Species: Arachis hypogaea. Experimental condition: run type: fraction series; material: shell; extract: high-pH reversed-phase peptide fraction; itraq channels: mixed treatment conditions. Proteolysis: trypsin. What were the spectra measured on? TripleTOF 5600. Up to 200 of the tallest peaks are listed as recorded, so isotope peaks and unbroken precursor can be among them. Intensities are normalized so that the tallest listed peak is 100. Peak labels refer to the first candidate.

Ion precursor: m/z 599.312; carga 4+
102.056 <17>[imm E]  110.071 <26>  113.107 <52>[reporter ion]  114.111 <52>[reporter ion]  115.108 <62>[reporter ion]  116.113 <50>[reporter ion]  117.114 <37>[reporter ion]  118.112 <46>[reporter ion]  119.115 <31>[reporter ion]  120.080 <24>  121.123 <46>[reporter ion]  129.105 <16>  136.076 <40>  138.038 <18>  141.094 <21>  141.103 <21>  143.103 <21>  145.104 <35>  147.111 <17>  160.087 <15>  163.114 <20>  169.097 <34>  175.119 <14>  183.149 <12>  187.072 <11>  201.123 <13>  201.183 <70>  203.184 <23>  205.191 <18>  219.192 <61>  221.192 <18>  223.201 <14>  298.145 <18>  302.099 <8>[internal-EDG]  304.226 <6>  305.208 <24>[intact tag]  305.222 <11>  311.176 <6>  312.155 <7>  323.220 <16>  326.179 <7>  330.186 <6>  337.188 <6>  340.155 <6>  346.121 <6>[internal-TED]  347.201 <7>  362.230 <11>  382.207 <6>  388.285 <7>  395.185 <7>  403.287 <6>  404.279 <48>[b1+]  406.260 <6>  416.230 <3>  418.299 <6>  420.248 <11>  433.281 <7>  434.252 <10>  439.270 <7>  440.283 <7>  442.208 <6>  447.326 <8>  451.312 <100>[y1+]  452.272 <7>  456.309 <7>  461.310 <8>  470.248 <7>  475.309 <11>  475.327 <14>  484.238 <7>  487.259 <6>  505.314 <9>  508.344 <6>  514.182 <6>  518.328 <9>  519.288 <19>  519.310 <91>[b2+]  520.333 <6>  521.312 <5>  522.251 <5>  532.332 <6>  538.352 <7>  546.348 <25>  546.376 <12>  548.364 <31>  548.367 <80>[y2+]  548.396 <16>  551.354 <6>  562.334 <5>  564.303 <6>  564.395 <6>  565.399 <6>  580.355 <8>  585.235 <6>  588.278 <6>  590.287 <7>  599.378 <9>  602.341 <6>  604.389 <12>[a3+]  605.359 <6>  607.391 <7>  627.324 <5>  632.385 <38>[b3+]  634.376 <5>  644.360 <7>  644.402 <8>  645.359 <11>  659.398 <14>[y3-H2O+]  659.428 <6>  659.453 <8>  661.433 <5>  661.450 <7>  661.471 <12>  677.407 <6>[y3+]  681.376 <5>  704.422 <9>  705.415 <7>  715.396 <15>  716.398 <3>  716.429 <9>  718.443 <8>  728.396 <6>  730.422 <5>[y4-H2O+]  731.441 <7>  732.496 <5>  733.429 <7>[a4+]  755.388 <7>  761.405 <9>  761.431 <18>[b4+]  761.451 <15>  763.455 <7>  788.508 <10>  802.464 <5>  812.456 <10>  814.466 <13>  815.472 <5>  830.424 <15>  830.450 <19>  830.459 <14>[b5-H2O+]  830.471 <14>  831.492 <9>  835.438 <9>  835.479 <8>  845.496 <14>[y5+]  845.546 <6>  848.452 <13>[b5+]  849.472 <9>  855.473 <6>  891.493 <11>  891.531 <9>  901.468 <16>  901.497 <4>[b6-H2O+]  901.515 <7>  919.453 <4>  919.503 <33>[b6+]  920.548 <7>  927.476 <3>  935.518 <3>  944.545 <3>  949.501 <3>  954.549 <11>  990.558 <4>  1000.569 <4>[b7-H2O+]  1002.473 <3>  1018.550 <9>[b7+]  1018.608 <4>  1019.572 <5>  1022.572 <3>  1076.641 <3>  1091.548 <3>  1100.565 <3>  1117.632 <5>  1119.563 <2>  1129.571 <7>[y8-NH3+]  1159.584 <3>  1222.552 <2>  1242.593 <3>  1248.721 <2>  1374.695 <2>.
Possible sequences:
1) [+304.2054]-VDLESAVTEDGEPAEPK[+304.2054]: 99%
Mods: an iTRAQ 8-plex tag on the N-terminus and an iTRAQ 8-plex tag on K17 | Molecular formula: C89[13C]14H168N24[15N]2O38 | Theoretical neutral mass: 2393.2423 Da | Matched intensity: 38% | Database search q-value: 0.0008 | Precursor neutral mass: 2393.219 Da | Order taken from the database: T8-E12, P13-A14